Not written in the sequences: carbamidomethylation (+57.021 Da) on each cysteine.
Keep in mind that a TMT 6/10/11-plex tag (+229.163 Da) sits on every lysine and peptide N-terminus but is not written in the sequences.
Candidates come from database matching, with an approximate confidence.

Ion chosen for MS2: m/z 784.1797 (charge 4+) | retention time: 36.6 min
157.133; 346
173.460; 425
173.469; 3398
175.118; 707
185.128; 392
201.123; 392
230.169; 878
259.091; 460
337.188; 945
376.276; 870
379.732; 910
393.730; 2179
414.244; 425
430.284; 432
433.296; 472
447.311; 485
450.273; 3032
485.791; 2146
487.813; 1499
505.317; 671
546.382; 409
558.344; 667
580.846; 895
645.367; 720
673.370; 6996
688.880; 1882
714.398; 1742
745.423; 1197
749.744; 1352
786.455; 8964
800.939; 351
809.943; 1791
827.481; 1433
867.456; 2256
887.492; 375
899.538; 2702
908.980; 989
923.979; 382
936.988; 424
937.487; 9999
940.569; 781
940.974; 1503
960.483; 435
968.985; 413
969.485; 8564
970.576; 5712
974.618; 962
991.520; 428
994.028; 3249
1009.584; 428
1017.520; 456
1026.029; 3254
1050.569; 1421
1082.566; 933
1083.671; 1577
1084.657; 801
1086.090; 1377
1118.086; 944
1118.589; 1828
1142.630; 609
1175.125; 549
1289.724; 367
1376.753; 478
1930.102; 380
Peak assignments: int IA-CO (157.133) | y1 (175.118) | int IA (185.128) | int LS (201.123) | whole tag (230.169) | b2 (430.284) | y6++ (487.813) | b3 (558.344) | y8++ (580.846) | y9++ (645.367) | b4 (673.370) | y10++ (688.880) | y11++ (745.423) | b5 (786.455) | y12-H2O++ (800.939) | y12++ (809.943) | y13++ (867.456) | b6 (899.538) | y14-CH4SO++ (908.980) | y15-CH4SO++ (937.487) | y14++ (940.974) | y15-H2O++ (960.483) | y15++ (969.485) | b7 (970.576) | y6 (974.618) | y16-CH4SO++ (994.028) | y16-NH3++ (1017.520) | y16++ (1026.029) | y17-CH4SO++ (1050.569) | y17++ (1082.566) | y18-CH4SO++ (1086.090) | y18++ (1118.086) | y18++ M+1 (1118.589) | y9 (1289.724) | y10 (1376.753)
Peptide call: SLQDIIAILGM(ox)DELSEADKLTVER, probability 99%
Theoretical neutral mass: 3132.6994 Da
Matched intensity: 73%
Organism: Chaetomium thermophilum
Residues whose order the peaks leave open: S1-L2, A17-D18, K19-E23

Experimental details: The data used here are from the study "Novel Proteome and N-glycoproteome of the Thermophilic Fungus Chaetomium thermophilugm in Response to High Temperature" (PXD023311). The sample material stems from Thermochaetoides thermophila. Sample details: strain: CGMCC 3.17990; material: mycelium; medium: CCM medium; time: 3 days growth; temperature: 30, 50 and 55 °C mixed in one TMT set; fraction: 2. The proteins had been digested by trypsin. Acquired on Q Exactive Plus with HCD.